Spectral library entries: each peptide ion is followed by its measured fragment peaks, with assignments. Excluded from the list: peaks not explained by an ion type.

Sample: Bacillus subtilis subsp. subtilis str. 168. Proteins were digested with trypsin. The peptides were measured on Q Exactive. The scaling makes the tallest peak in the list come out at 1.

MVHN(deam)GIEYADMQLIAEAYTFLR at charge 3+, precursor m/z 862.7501
101.072; 0.09 (imm Q) / 104.053; 0.26 (imm M) /
110.072; 0.03 (imm H) / 136.076; 0.23 (imm Y) /
157.134; 0.02 (IA-CO internal) / 158.093; 0.02 (y(1)-NH3) /
173.093; 0.02 (AE-CO internal) / 175.119; 0.15 (y(1)) /
185.129; 0.04 (IA internal) / 187.072; 0.02 (AD internal) /
199.181; 0.05 (LI-CO internal) / 201.087; 0.05 (AE internal) /
203.121; 0.02 (a(2)) / 207.113; 0.01 (YA-CO internal) /
214.155; 0.03 (QL-CO internal) / 219.081; 0.06 (DM-CO internal) /
227.176; 0.04 (LI internal) / 235.108; 0.03 (YA internal) /
242.150; 0.04 (QL internal) / 247.075; 0.07 (DM internal) /
260.107; 0.16 (MQ internal) / 271.176; 0.02 (y(2)-NH3) /
272.125; 0.03 (AEA internal) / 286.140; 0.33 (N(deam)GI internal) /
288.204; 0.07 (y(2)) / 314.169; 0.02 (IAE internal) /
368.176; 0.06 (b(3)) / 373.192; 0.03 (MQL internal) /
375.134; 0.04 (DMQ internal) / 385.209; 0.06 (IAEA internal) /
418.245; 0.01 (y(3)-NH3) / 435.272; 0.07 (y(3)) /
481.173; 0.01 (YADM internal) / 536.321; 0.15 (y(4)) /
653.310; 0.05 (b(6)) / 686.794; 0.02 (b(12)-H2O²⁺) /
699.384; 0.28 (y(5)) / 770.421; 0.34 (y(6)) /
782.354; 0.14 (b(7)) / 881.449; 0.01 (y(7)-H2O) /
899.463; 0.44 (y(7)) / 945.419; 0.13 (b(8)) /
970.501; 1.00 (y(8)) / 1016.454; 0.17 (b(9)) /
1083.585; 0.57 (y(9)) / 1113.474; 0.03 (b(10)-H2O) /
1131.480; 0.71 (b(10)) / 1196.670; 0.12 (y(10)) /
1262.517; 0.22 (b(11)) / 1307.698; 0.01 (y(11)-NH3) /
1324.725; 0.03 (y(11)) / 1390.582; 0.32 (b(12)) /
1503.664; 0.15 (b(13))
Assignment confidence: 95%